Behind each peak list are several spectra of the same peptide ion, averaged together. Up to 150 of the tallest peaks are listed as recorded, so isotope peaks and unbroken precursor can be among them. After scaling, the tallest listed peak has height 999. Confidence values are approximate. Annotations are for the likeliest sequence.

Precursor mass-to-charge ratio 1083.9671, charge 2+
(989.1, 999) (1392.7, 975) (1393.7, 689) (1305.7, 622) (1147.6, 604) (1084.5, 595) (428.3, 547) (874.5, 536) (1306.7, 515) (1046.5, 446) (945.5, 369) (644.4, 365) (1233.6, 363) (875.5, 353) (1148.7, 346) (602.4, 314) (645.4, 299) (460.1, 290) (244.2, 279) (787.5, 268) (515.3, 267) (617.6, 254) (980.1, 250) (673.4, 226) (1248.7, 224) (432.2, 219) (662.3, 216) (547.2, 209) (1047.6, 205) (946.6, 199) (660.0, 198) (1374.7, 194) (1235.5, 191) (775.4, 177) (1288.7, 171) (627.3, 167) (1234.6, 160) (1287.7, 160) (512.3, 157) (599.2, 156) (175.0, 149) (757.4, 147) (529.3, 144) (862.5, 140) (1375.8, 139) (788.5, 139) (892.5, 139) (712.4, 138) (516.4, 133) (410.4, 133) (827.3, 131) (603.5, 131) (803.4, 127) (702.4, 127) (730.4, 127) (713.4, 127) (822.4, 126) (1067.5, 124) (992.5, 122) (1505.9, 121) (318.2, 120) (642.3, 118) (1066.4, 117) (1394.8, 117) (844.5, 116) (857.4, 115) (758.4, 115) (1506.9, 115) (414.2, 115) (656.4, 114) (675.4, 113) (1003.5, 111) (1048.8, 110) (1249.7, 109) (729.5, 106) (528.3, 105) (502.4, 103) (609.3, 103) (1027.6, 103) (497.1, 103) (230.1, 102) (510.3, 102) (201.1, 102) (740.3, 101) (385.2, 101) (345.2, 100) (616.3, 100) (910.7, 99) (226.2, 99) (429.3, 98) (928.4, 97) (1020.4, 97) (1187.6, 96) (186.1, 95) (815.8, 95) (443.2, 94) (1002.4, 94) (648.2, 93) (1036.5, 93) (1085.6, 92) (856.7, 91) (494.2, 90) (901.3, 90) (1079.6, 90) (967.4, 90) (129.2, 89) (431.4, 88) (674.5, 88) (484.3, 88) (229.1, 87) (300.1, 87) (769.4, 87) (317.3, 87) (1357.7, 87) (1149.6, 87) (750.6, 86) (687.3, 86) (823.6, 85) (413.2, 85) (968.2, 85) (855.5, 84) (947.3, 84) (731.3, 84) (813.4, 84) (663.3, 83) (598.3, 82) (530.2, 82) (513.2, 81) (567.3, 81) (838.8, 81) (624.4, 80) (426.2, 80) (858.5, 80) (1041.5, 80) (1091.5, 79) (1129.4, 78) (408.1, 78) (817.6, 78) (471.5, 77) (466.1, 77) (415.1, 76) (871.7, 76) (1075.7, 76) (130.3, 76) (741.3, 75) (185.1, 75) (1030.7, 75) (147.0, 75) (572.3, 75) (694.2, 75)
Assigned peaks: y1-H2O = 129.2, a2 = 175.0, b2-H2O = 185.1, y2-H2O = 226.2, y2 = 244.2, b3-NH3 = 300.1, b4-H2O = 414.2, y4 = 428.3, y4 isotope = 429.3, b4 = 432.2, y5 = 515.3, b5-H2O = 529.3, b5 = 547.2, y6 = 602.4, y6 isotope = 603.5, y7-NH3 = 656.4, b6 = 662.3, b6 isotope = 663.3, y7 = 673.4, y7 isotope = 674.5, b7-H2O = 757.4, y8-H2O = 769.4, b7 = 775.4, y8 = 787.5, y8 isotope = 788.5, y9-NH3 = 857.4, y9-NH3 isotope = 858.5, b8 = 862.5, y9 = 874.5, y9 isotope = 875.5, b9-H2O = 901.3, y10-NH3 = 928.4, y10 = 945.5, y10 isotope = 946.6, b10-H2O = 1002.4, b10-NH3 = 1003.5, b10 = 1020.4, y11 = 1046.5, y11 isotope = 1047.6, y12 = 1147.6, y12 isotope = 1148.7, y13 = 1248.7, y13 isotope = 1249.7, y14 = 1305.7, y14 isotope = 1306.7, y15-H2O = 1374.7, y15-H2O isotope = 1375.8, y15 = 1392.7, y15 isotope = 1393.7, y16 = 1505.9, y16 isotope = 1506.9
Likeliest peptide: DSNDDDLSGTTTASNASSPSPK
Confidence in the match: almost certain, 99%
Also possible: n/a
Molecular formula: C84H135N25O42
Monoisotopic mass: 2165.9196 Da
Backbone bonds with an ion: 16 of 21
Residues the ladder does not order: D1-D4, P19-S20, P21-K22

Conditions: The specimen is from Zea mays. The method of fragmentation was HCD. Fragment tolerance: 0.5 m/z.